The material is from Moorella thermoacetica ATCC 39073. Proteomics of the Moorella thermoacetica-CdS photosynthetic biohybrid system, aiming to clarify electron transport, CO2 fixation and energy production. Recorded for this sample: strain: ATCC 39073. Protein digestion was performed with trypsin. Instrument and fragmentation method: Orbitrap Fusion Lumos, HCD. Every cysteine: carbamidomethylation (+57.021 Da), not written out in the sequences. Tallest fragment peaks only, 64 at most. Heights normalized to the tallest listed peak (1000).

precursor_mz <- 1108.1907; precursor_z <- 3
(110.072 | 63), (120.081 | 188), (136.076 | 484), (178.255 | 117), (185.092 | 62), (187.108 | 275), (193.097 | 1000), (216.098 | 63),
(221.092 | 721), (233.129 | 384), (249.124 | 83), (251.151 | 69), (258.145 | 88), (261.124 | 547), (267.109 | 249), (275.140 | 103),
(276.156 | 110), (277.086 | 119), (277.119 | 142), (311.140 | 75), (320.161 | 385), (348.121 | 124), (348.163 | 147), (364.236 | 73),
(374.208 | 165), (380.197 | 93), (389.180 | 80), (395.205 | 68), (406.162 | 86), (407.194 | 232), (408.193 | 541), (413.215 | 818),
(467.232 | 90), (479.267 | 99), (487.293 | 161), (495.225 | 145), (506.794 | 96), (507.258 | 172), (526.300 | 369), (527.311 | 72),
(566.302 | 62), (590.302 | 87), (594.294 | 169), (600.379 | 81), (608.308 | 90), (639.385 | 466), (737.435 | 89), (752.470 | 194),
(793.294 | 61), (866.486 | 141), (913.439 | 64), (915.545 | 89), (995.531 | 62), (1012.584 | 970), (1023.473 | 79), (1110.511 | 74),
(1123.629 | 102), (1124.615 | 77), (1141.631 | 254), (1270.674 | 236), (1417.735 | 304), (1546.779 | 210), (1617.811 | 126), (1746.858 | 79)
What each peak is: immonium H at 110.072, immonium F at 120.081, immonium Y at 136.076, internal-SP at 185.092, internal-VS at 187.108, a2 at 193.097, internal-TN at 216.098, b2 at 221.092, internal-PY-CO at 233.129, internal-EF-CO at 249.124, internal-IH at 251.151, y2-H2O at 258.145, internal-PY at 261.124, internal-HE at 267.109, y2 at 276.156, internal-M[Oxidation]E at 277.086, internal-EF at 277.119, internal-YF at 311.140, b3 at 320.161, internal-EAM[Oxidation] at 348.121, internal-LIH at 364.236, internal-PYI at 374.208, internal-IHE at 380.197, b4-H2O at 389.180, y3-H2O at 395.205, internal-EFE at 406.162, b4 at 407.194, internal-PYF at 408.193, y3 at 413.215, internal-PYIL at 487.293, internal-SPYF at 495.225, y8 2+ at 506.794, internal-PYFV at 507.258, y4 at 526.300, internal-PYILI at 600.379, internal-PYFVT at 608.308, y5 at 639.385, internal-PYILIH at 737.435, y6 at 752.470, b8 at 913.439, y8 at 1012.584, y9-H2O at 1123.629, y9 at 1141.631, y10 at 1270.674, y11 at 1417.735, y12 at 1546.779, y13 at 1617.811, y14 at 1746.858
Best match: GYVSPYFVTNTEAM[Oxidation]EAEFEEPYILIHEK (confidence 99%)
Modified residues: oxidation on M14
Monoisotopic mass: 3321.5428 Da
Mass error: +2.3 ppm
Bond coverage: 16 of 27
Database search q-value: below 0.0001
Precursor neutral mass: 3321.550 Da